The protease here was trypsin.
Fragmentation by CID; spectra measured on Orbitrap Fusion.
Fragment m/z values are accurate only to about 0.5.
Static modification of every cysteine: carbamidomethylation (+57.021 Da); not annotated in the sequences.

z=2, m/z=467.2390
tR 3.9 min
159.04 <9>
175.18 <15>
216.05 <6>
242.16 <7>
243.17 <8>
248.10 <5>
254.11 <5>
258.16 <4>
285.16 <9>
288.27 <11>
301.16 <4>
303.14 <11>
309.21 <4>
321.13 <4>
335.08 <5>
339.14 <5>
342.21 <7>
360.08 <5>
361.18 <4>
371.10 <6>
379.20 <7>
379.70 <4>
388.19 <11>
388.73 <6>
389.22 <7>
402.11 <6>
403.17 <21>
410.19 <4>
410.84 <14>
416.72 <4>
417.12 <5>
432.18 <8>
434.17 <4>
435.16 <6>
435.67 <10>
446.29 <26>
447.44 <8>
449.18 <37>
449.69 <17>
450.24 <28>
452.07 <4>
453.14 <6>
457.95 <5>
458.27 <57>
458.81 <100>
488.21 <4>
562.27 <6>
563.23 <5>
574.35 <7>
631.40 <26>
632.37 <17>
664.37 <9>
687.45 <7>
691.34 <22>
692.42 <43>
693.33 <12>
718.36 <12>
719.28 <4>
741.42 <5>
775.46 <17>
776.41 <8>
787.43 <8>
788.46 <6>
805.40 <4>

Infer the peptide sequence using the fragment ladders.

The neutral mass calculated from the precursor m/z 467.2390 and charge 2+ is 932.463 Da.

Reading from the C-terminal end, the y series starts at water plus a proton (19.018):
y1 175.18: +156.16 = R
y2 288.27: +113.09 = L/I
y4 446.29: +158.02 = tentatively A + S, or G + T, order unknown
y5 574.35: +128.06 = K/Q
y6 631.40: +57.05 = G
y7 718.36: +86.96 = S
y8 775.46: +57.10 = G
Delta mass, final y ion to intact peptide (MH+): 158.01 = tentatively A + S, or G + T, order unknown

b-ion ladder, read starting at the N-terminus, from a single proton (1.007):
b2 159.04: +158.03 = tentatively A + S, or G + T, order unknown
b3 216.05: +57.01 = G
b4 303.14: +87.09 = S
b6 488.21: +185.07 = tentatively A + N, or G + K/Q, order unknown

Combined: {158.03}GSG(K/Q){158.02}LR. These steps give only the mass of each gap. L stands for leucine or isoleucine, which have the same mass.

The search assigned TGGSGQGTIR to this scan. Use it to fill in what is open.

TG weighs 158.069, for the gap of 158.03.
GT weighs 158.069, for the gap of 158.02.
Whole peptide: calculated 932.468 Da, measured 932.463.

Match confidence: firm, 99%
Marked peaks: 159.04 = b2; 175.18 = y1; 216.05 = b3; 285.16 = b4-H2O; 288.27 = y2; 303.14 = b4; 342.21 = b5-H2O; 388.19 = y8++; 416.72 = y9++; 446.29 = y4; 447.44 = y4 isotope; 458.27 = p-H2O++; 488.21 = b6; 574.35 = y5; 631.40 = y6; 718.36 = y7; 719.28 = y7 isotope; 741.42 = b9-H2O; 775.46 = y8; 776.41 = y8 isotope